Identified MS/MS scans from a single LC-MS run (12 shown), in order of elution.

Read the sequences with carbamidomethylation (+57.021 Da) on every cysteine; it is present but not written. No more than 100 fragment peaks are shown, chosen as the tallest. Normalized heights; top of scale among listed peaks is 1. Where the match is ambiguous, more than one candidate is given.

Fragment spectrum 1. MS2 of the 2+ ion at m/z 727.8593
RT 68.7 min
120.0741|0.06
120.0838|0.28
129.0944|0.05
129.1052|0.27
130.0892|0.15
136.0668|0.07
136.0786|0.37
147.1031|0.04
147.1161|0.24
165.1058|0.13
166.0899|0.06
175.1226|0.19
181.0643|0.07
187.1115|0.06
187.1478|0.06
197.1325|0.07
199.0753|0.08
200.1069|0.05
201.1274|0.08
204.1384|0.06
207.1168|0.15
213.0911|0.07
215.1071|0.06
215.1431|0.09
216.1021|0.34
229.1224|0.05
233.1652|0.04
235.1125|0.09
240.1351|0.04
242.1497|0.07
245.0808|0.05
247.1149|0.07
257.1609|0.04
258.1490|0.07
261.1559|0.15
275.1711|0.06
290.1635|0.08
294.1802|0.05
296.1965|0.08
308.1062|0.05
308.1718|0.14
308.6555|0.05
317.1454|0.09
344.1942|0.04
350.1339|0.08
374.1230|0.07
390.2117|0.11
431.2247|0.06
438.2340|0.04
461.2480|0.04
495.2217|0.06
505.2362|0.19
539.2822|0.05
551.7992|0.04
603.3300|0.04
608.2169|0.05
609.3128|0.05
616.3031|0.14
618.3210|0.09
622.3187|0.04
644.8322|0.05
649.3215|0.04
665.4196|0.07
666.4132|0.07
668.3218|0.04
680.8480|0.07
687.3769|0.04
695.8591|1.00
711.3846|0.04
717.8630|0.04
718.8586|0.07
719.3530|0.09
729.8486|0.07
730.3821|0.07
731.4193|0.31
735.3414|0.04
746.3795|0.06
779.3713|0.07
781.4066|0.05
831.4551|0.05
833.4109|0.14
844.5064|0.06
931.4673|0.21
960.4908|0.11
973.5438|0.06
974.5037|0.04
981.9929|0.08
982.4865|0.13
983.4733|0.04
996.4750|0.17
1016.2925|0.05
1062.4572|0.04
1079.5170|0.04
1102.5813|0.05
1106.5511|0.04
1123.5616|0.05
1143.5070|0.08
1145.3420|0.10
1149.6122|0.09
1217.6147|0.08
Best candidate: FLREWVESM[+15.9949]GGK
Conf.: 0.90
Fragment ions:
495.2217	y5
261.1559	b2
831.4551	b6
960.4908	b7
344.1942	y4-CH4SO
431.2247	y5-CH4SO
233.1652	a2
695.8591	p-CH4SO++
718.8586	p-H2O++
719.3530	p-NH3++
120.0838	imm(F)

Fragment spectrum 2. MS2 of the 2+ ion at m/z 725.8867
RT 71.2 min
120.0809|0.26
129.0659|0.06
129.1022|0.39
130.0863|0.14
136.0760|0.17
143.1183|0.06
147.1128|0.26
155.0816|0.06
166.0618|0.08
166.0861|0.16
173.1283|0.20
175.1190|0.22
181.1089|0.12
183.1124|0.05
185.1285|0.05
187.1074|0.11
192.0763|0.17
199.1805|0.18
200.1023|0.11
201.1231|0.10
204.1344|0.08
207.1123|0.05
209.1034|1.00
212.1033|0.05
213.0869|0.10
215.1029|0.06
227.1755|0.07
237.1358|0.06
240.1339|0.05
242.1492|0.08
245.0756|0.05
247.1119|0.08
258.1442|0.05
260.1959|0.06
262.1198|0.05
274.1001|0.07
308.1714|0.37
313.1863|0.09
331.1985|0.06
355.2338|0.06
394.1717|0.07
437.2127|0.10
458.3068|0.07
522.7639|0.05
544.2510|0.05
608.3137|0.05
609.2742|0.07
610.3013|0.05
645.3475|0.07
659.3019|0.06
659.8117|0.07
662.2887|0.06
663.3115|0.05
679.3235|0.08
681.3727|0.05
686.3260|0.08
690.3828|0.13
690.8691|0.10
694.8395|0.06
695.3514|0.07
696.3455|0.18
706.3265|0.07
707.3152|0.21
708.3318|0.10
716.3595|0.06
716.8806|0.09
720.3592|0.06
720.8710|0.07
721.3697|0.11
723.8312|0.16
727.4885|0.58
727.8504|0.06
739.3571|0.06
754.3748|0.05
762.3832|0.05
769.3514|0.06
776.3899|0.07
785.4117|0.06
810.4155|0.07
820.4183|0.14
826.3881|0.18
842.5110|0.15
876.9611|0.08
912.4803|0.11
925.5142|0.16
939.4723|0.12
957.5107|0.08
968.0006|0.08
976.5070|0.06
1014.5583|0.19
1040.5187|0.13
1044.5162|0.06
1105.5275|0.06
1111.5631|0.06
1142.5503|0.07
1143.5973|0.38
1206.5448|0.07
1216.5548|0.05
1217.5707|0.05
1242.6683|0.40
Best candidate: AHVEGDGVVEGIIR
Conf.: 0.90
Fragment ions:
175.1190	y1
458.3068	y4
842.5110	y8
1014.5583	y10
1143.5973	y11
1242.6683	y12
209.1034	b2
308.1714	b3
437.2127	b4
181.1089	a2
716.8806	p-H2O++

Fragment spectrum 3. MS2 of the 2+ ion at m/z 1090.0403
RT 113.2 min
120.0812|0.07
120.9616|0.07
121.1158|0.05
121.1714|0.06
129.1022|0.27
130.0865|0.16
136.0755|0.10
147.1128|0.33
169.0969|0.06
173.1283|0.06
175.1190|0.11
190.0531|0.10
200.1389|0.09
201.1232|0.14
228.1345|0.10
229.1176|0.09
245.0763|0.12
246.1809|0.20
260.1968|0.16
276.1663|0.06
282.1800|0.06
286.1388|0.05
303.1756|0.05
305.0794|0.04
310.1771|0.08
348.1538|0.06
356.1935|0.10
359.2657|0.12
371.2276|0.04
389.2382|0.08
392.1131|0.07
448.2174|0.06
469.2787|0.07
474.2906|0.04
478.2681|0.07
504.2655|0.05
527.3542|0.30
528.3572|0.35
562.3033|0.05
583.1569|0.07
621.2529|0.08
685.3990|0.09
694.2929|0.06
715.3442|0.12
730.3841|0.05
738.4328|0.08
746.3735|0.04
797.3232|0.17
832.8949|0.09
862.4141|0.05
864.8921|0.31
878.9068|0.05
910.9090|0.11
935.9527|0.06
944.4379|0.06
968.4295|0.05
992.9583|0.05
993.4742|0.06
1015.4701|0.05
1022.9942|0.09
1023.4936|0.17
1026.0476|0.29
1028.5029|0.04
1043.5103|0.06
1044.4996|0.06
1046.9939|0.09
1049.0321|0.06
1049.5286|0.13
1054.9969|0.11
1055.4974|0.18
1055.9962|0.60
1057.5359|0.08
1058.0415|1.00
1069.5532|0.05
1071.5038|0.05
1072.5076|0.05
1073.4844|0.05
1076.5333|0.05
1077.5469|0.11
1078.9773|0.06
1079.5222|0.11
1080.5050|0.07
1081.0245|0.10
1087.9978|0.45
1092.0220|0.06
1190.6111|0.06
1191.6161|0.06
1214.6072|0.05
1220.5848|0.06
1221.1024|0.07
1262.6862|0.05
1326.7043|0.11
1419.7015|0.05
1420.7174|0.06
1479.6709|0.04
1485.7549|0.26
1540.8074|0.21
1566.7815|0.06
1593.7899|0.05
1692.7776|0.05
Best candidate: NLQLLM[+15.9949]DRVDEM[+15.9949]SQDIVK
Conf.: 0.90
Fragment ions:
147.1128	y1
246.1809	y2
359.2657	y3
474.2906	y4
1080.5050	y9
228.1345	b2
356.1935	b3
469.2787	b4
1214.6072	b10
910.9090	b15++
129.1022	y1-H2O
130.0865	y1-NH3
1692.7776	y14-H2O
200.1389	a2
1058.0415	p-CH4SO++
1081.0245	p-H2O++

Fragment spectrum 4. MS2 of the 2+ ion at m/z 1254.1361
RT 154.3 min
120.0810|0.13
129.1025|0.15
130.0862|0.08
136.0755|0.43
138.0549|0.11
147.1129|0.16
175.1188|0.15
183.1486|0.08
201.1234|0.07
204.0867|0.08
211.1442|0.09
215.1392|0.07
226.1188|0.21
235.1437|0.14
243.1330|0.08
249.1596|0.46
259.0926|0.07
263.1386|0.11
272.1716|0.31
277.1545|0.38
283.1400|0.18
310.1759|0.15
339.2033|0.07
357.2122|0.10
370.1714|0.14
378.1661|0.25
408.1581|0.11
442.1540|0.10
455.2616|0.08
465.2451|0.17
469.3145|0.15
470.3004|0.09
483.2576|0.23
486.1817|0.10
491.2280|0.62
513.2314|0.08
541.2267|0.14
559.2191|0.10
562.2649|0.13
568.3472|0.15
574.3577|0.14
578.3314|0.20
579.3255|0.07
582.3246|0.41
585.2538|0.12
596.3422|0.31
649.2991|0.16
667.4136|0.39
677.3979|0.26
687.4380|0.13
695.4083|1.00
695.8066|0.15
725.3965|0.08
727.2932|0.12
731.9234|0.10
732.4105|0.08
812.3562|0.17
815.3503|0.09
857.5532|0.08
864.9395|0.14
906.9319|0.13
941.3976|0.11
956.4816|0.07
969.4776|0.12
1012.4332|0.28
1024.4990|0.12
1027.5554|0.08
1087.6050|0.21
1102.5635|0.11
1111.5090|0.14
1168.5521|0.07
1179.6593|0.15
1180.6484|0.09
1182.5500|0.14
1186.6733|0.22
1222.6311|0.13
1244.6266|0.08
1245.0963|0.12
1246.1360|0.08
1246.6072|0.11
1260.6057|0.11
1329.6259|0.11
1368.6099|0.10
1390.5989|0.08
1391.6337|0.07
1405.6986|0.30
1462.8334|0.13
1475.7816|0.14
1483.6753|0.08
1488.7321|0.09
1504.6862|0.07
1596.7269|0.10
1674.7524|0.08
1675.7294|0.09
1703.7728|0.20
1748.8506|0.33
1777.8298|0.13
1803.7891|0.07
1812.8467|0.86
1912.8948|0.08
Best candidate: LPQGSLVPYM[+15.9949]PNAVEQASEAVYK
Conf.: 0.90
Fragment ions:
147.1129	y1
310.1759	y2
1024.4990	y9
1405.6986	y13
1812.8467	y16
906.9319	y16++
211.1442	b2
339.2033	b3
483.2576	b5
596.3422	b6
695.4083	b7
1102.5635	b10
129.1025	y1-H2O
130.0862	y1-NH3
1488.7321	y14-CH4SO
1748.8506	y16-CH4SO
465.2451	b5-H2O
578.3314	b6-H2O
677.3979	b7-H2O
183.1486	a2
455.2616	a5
568.3472	a6
667.4136	a7
283.1400	int. PQG
357.2122	int. GSLV
370.1714	int. PQGS
408.1581	int. PYM[+15.9949]
582.3246	int. PQGSLV
136.0755	imm(Y)

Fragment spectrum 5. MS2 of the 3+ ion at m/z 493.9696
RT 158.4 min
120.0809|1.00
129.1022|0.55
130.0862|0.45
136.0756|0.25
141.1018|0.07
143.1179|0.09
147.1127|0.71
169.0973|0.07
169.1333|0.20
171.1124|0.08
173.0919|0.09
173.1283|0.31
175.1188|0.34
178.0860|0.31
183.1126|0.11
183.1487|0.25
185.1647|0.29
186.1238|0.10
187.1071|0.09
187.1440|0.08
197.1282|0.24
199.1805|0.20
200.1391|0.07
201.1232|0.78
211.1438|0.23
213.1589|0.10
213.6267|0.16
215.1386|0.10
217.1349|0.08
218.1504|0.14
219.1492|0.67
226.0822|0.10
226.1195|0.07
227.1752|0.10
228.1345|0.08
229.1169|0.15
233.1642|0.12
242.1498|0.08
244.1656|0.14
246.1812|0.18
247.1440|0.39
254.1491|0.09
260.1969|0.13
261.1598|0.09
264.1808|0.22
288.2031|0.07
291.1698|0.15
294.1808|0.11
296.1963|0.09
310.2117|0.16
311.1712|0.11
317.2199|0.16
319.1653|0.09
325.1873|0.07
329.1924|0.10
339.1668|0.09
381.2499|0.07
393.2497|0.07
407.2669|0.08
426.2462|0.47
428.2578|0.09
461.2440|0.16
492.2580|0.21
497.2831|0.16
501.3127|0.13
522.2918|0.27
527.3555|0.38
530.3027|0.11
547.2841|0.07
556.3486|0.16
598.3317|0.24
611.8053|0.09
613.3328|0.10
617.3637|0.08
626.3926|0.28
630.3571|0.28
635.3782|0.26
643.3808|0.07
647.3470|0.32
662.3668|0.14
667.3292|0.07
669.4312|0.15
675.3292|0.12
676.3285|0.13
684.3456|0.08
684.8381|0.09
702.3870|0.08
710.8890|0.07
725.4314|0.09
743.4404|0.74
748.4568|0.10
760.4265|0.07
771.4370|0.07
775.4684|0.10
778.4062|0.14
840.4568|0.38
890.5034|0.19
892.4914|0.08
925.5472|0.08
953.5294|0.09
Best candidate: DIIRDLGGLPIVAK
Conf.: 0.99
Fragment ions:
147.1127	y1
218.1504	y2
317.2199	y3
527.3555	y5
264.1808	y5++
626.3926	y12++
229.1169	b2
613.3328	b5
840.4568	b8
953.5294	b9
129.1022	y1-H2O
130.0862	y1-NH3
200.1391	y2-H2O
201.1232	a2
925.5472	a9
228.1345	int. LGG
310.2117	int. PIV
325.1873	int. GGLP
381.2499	int. GLPI

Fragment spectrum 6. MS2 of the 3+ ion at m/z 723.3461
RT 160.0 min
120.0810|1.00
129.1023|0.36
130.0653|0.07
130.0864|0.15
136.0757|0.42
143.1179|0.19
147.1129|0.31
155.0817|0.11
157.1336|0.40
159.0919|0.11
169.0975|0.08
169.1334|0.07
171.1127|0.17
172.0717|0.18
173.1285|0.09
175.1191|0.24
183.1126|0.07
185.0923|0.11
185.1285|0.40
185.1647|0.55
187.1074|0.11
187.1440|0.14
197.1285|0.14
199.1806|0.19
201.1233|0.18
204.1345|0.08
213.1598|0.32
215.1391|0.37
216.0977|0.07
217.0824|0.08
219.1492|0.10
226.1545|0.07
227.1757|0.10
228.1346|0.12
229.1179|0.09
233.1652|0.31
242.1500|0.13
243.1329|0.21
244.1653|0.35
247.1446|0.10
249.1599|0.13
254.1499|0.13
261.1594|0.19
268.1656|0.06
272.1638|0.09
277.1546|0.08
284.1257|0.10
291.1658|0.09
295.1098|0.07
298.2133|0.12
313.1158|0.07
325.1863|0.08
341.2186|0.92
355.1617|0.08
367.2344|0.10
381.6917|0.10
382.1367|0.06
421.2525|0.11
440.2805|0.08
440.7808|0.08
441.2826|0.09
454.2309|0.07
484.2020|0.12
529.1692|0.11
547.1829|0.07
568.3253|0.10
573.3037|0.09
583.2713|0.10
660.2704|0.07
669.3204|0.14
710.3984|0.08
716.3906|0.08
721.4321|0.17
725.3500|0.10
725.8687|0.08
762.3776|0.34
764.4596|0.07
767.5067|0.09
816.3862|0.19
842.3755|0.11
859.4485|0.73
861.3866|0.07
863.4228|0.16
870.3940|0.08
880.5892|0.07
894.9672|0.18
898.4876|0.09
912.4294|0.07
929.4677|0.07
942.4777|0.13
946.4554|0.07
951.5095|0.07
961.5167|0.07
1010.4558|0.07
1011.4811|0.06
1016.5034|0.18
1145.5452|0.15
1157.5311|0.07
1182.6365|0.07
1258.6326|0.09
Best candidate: VISEPGEAEVFM[+15.9949]TPEDFVR
Conf.: 0.99
Fragment ions:
175.1191	y1
421.2525	y3
762.3776	y6
381.6917	y6++
863.4228	y7
1010.4558	y8
1157.5311	y9
870.3940	y15++
213.1598	b2
912.4294	b9
1011.4811	b10
946.4554	y8-CH4SO
861.3866	y15-H2O++
185.1647	a2
284.1257	int. EPG
355.1617	int. PGEA
484.2020	int. PGEAE
583.2713	int. PGEAEV
120.0810	imm(F)

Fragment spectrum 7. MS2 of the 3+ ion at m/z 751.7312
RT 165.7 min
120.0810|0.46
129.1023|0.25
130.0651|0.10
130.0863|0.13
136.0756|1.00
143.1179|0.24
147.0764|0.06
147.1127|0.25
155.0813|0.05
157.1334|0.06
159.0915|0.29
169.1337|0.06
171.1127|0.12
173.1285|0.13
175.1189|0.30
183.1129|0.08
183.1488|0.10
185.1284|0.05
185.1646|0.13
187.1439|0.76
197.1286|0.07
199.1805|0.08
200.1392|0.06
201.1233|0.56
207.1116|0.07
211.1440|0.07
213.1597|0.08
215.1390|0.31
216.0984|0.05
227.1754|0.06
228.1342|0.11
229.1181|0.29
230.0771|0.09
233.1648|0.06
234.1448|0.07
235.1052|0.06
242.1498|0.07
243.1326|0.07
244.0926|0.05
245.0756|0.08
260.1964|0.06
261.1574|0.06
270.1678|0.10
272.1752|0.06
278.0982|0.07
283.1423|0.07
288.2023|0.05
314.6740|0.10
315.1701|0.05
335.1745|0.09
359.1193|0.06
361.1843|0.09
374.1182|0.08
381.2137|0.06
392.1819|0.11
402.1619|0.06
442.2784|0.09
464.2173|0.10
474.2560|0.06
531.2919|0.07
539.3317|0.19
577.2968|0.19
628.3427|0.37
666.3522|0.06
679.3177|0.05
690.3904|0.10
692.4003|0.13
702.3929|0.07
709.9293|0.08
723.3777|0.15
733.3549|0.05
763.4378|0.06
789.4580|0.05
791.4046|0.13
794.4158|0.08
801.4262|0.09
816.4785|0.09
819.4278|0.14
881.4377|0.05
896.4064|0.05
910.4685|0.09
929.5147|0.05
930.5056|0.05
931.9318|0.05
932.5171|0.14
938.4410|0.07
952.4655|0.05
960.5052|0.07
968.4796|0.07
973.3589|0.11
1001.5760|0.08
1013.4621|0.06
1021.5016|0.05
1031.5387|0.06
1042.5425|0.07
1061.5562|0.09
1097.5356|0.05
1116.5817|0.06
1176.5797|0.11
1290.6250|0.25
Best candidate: GLYTLRPEWVQM[+15.9949]APTLFSK
Conf.: 0.99
Fragment ions:
147.1127	y1
234.1448	y2
381.2137	y3
692.4003	y6
763.4378	y7
910.4685	y8
960.5052	y16++
171.1127	b2
930.5056	b8
1116.5817	b9
129.1023	y1-H2O
130.0863	y1-NH3
1021.5016	y9-NH3
143.1179	a2
120.0810	imm(F)
136.0756	imm(Y)
159.0915	imm(W)

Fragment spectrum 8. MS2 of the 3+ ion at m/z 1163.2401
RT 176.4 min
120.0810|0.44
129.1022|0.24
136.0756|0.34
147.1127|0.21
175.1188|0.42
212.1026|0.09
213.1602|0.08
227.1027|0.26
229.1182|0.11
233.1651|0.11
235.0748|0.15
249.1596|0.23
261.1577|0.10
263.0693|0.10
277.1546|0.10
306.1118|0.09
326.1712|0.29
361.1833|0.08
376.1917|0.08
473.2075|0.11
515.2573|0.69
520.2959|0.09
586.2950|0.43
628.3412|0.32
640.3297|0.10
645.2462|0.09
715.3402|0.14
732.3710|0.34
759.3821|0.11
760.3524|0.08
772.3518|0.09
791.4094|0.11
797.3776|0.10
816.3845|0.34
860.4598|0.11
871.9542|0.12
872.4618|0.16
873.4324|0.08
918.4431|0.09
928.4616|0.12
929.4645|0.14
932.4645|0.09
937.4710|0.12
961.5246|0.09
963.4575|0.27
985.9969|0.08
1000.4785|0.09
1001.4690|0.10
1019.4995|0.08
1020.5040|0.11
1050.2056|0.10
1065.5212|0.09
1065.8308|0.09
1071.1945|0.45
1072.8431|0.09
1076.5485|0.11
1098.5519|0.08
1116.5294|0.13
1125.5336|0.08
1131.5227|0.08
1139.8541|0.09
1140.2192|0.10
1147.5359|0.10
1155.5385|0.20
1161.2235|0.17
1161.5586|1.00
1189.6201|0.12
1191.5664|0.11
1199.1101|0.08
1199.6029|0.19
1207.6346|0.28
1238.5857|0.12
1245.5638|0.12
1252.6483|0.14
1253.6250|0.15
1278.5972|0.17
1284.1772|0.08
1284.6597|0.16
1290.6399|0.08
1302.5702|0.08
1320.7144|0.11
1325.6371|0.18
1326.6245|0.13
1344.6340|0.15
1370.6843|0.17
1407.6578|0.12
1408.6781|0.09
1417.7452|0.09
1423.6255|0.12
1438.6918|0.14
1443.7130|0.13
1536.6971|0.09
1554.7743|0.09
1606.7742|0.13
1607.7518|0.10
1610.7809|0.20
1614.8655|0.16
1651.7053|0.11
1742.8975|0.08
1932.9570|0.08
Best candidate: YLPEVM[+15.9949]GDGLANQINNPEVEVDITKPDMTIR
Conf.: 0.90
Fragment ions:
175.1188	y1
520.2959	y4
732.3710	y6
860.4598	y7
961.5246	y8
1189.6201	y10
1417.7452	y12
1742.8975	y15
871.9542	y15++
985.9969	y17++
1199.1101	y21++
1284.1772	y23++
1443.7130	y26++
1071.1945	y29+++
277.1546	b2
715.3402	y6-NH3
1098.5519	b11-CH4SO
249.1596	a2
136.0756	imm(Y)
872.4618	y15++ isotope
1199.6029	y21++ isotope

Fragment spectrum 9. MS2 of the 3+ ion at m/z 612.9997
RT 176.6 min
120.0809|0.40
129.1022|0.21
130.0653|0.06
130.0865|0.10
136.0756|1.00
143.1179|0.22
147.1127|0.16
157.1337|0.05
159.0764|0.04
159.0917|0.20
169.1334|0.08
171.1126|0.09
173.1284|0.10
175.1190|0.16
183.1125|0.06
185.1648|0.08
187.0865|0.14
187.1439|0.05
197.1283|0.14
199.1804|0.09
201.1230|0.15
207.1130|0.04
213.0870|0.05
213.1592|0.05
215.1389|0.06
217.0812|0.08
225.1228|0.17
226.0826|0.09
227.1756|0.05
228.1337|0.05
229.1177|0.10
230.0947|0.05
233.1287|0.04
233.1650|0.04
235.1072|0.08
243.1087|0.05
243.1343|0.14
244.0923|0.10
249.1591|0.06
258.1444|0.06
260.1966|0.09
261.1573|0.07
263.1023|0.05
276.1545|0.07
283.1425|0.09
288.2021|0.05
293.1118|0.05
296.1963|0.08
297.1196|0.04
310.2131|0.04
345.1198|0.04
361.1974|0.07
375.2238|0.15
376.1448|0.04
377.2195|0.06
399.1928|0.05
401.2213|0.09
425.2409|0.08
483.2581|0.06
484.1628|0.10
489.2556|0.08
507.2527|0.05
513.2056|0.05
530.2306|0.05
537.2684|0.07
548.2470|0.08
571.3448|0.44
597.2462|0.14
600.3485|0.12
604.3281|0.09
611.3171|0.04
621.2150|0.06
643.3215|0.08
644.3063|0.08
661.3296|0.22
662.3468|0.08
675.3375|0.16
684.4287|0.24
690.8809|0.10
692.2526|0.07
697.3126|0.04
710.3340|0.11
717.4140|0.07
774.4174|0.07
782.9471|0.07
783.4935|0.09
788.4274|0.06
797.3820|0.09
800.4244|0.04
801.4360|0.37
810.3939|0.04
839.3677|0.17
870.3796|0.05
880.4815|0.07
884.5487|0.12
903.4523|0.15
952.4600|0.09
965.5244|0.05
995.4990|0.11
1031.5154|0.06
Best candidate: QNASFLYETVLPVVEK
Conf.: 0.99
Fragment ions:
147.1127	y1
276.1545	y2
375.2238	y3
571.3448	y5
684.4287	y6
783.4935	y7
884.5487	y8
243.1087	b2
548.2470	b5
661.3296	b6
129.1022	y1-H2O
130.0865	y1-NH3
258.1444	y2-H2O
226.0826	b2-NH3
297.1196	b3-NH3
530.2306	b5-H2O
643.3215	b6-H2O
644.3063	b6-NH3
296.1963	int. PVV
310.2131	int. VLP
425.2409	int. PVVE
120.0809	imm(F)
136.0756	imm(Y)
Probably co-isolated: M[+15.9949]TDQEAIQDLWQWR (3+), giving y1 175.1190, y2 361.1974, y3 489.2556, b5 621.2150, y4 675.3375, b6 692.2526, y6 903.4523

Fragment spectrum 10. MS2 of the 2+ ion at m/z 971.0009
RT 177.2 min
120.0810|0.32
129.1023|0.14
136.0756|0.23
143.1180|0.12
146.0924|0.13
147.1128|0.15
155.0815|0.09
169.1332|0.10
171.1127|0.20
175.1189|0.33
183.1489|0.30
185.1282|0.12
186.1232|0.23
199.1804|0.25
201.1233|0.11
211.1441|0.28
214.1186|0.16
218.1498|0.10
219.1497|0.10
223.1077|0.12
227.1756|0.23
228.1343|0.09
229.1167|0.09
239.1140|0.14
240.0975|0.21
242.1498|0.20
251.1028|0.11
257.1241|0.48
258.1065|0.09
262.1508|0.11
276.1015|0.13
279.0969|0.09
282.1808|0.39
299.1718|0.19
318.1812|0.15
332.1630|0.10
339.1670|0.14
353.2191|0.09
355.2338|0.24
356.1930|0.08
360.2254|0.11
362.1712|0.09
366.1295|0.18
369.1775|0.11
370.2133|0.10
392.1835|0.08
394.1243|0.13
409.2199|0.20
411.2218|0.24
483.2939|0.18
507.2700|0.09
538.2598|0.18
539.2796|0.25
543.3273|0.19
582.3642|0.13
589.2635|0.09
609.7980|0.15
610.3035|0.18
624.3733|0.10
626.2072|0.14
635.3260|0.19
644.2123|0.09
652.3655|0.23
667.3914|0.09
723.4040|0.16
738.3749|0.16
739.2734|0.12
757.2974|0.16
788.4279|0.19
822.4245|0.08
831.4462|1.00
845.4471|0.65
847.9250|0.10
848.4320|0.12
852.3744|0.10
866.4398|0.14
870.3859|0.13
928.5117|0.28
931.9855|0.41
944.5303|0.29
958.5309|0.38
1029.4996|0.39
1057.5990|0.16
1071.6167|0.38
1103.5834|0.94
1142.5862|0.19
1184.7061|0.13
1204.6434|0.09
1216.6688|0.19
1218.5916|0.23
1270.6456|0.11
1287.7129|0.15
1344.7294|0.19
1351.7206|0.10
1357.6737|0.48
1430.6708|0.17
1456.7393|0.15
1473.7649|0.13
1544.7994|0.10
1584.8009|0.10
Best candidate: SYDYDLIIIGGGSGGLAAAK
Conf.: 0.99
Fragment ions:
147.1128	y1
218.1498	y2
360.2254	y4
788.4279	y10
845.4471	y11
958.5309	y12
1071.6167	y13
1184.7061	y14
251.1028	b2
366.1295	b3
757.2974	b6
870.3859	b7
129.1023	y1-H2O
201.1233	y2-NH3
626.2072	b5-H2O
852.3744	b7-H2O
223.1077	a2
136.0756	imm(Y)

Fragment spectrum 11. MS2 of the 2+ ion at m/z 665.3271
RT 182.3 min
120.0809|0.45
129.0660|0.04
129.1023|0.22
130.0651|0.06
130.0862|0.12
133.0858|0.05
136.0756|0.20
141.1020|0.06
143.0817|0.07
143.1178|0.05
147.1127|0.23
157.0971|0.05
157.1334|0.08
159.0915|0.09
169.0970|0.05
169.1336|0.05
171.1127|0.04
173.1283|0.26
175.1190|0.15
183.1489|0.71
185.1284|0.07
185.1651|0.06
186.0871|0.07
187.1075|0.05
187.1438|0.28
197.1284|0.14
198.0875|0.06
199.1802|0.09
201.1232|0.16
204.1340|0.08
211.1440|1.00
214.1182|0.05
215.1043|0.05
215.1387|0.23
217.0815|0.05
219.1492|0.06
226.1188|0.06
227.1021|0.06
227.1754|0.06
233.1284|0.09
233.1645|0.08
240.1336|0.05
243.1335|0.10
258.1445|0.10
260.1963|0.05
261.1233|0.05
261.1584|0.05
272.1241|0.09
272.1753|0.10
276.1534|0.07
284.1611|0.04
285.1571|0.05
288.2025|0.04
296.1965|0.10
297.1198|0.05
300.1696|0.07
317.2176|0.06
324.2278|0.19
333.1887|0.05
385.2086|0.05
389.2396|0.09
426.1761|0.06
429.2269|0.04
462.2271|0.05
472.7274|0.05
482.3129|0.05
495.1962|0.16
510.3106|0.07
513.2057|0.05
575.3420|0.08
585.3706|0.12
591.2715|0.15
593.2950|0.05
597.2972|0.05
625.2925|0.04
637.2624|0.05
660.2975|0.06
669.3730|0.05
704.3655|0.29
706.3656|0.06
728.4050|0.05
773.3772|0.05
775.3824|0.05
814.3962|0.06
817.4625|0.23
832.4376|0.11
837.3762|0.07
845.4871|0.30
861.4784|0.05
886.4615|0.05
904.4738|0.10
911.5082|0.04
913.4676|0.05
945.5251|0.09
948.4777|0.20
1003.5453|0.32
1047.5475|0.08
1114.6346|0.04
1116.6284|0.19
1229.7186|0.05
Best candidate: [-17.0265]-QWQSLIEESAR
Conf.: 0.90
Fragment ions:
175.1190	y1
333.1887	y3
462.2271	y4
591.2715	y5
704.3655	y6
904.4738	y8
426.1761	b3
513.2057	b4
886.4615	y8-H2O
495.1962	b4-H2O
159.0915	imm(W)

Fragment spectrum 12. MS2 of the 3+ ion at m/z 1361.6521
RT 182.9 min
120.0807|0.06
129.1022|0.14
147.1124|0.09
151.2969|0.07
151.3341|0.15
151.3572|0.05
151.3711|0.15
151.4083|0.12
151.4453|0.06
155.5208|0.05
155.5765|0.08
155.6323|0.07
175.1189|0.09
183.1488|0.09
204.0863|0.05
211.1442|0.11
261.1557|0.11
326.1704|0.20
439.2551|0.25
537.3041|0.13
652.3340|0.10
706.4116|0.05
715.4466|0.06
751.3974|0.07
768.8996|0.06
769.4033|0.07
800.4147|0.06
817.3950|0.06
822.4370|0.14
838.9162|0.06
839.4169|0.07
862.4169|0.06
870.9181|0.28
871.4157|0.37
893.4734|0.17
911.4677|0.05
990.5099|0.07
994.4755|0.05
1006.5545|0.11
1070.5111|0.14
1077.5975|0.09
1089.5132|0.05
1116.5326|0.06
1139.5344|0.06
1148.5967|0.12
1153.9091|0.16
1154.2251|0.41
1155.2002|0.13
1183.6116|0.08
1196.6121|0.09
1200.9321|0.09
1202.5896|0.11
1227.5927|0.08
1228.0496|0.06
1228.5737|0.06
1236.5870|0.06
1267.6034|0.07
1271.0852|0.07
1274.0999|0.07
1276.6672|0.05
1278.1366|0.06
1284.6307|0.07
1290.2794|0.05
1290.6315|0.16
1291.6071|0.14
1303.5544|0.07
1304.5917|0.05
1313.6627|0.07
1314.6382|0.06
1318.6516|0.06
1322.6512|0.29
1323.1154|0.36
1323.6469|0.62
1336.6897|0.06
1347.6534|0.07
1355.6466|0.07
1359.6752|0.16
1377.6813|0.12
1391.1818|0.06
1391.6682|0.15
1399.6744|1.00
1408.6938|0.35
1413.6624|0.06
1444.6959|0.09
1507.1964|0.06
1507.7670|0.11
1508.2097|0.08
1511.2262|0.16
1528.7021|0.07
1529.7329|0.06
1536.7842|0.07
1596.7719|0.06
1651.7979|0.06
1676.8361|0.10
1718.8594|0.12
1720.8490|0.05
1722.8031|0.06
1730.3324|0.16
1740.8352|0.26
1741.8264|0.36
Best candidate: DVPGDRTTIDLTEDENQYSIGNLKPDTEYEVSLISR
Conf.: 0.90
Fragment ions:
175.1189	y1
1196.6121	y10
1408.6938	y12
1536.7842	y13
768.8996	y13++
1278.1366	y22++
1070.5111	b10
1183.6116	b11
1284.6307	b12
1413.6624	b13
1528.7021	b14
1274.0999	b23++
1391.6682	y12-NH3
1391.1818	y24-H2O++
1267.6034	b12-NH3
1377.6813	b25-H2O++
1355.6466	p-H2O+++
769.4033	y13++ isotope

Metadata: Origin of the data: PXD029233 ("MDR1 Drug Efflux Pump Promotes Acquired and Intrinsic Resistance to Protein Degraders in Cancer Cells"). The sample comes from Homo sapiens. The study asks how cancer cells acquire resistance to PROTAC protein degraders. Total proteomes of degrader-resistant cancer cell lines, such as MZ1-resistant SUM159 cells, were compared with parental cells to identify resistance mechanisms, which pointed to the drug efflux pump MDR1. Sample conditions: strain: SUM159; material: cancer cells; resistance: MZ1-resistant; extract: total proteome. Digestion: trypsin. MS2 fragmentation method: HCD.